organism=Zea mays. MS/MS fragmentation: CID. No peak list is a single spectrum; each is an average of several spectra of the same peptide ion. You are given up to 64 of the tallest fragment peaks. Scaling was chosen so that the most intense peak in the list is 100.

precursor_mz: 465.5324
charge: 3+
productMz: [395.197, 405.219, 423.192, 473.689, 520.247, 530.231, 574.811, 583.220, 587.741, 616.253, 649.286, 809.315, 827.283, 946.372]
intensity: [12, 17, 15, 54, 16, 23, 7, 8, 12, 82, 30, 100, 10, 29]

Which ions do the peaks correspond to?
405.219 y_3 +MVR, 520.247 y_4 +D, 649.286 y_5 +E, 809.315 y_6 +C[Carbamidomethyl], 946.372 y_7 +H, 473.689 y_7++, 530.231 y_8++ +I, 587.741 y_9++ +D, 616.253 y_10++ +G, 423.192 GDIH internal

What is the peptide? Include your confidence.
YGDIHC[Carbamidomethyl]EDMVR
Chance of being right: 99%

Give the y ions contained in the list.
y3, y4, y5, y6, y7, y8, y9 and y10.

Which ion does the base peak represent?
The peak at m/z 809.315 is y_6: the last 6 residues (CEDMVR), charge 1+.